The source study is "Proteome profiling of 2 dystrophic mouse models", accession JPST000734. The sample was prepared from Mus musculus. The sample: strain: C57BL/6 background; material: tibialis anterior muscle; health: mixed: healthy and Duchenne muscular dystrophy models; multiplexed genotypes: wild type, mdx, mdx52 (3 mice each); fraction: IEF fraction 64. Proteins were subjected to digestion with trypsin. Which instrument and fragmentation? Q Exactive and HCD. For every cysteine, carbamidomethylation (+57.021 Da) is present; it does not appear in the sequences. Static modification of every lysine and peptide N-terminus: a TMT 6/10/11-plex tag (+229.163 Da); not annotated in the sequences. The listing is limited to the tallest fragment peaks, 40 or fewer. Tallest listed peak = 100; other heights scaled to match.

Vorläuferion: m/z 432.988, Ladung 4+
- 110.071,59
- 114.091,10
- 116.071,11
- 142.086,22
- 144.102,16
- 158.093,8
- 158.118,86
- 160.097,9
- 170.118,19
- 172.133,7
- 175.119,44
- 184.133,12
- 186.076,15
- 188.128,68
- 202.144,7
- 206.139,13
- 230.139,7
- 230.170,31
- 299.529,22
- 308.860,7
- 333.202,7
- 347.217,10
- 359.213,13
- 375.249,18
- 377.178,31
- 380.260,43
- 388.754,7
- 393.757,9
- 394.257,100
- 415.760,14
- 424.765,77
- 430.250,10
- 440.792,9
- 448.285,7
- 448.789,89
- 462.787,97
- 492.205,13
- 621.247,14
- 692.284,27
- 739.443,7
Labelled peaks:
y1 +R	175.119
y3 +SD	377.178
y4 +D	492.205
y5 +E	621.247
y6 +A	692.284
b1 +E	359.213
b2 +A	430.250
b3 2+ +K	394.257
b4 2+ +H	462.787
b4 3+	308.860
y1-NH3	158.093
imm. H	110.071
tag ion	230.170
Call: EAKHIAEDSDR
Chance of being right: 0.99
Modified residues: only the fixed ones | Formula: C67[13C]8H123N19[15N]2O25 | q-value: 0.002 | Observed mass: 1727.923 Da | Residues whose order the peaks leave open: S9-D10